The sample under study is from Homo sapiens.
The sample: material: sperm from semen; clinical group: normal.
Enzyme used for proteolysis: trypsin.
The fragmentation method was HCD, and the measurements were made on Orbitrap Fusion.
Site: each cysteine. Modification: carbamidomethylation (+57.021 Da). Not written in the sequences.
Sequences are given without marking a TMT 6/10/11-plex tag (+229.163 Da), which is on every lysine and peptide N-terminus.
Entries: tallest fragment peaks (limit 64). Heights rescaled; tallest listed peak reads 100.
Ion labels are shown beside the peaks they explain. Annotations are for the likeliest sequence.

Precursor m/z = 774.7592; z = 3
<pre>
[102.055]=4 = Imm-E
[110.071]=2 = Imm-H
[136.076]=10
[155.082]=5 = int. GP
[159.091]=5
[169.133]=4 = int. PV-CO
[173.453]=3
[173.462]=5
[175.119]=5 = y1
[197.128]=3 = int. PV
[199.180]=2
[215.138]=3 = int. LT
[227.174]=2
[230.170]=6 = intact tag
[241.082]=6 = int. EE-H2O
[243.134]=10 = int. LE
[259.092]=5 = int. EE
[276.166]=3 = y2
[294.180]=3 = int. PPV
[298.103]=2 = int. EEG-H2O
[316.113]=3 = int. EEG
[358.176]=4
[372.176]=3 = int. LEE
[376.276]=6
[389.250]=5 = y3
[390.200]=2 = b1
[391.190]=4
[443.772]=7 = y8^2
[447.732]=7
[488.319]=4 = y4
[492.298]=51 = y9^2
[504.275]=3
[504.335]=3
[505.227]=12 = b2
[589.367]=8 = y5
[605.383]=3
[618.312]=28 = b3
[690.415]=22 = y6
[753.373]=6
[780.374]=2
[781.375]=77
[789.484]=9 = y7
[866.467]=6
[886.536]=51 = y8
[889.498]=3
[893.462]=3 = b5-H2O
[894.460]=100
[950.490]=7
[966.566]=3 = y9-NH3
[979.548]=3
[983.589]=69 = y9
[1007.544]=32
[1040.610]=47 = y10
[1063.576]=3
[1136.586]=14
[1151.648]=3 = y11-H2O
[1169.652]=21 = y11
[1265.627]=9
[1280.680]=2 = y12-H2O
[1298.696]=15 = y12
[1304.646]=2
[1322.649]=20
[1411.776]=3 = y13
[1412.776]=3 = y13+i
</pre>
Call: CDLHRLEEGPPVTTVLTR
Confidence in the match: 90%
Other contenders: none in contention
PTMs: only the fixed ones
Formula: C97[13C]4H169N28[15N]O31S
Mass error: +8.3 ppm
Explained intensity: 56%
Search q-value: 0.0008
Protein match: Pyruvate dehydrogenase E1 component subunit alpha, somatic form, mitochondrial (PDHA1, P08559)
Neutral mass: 2321.256 Da
Residues whose order the peaks leave open: H4-R5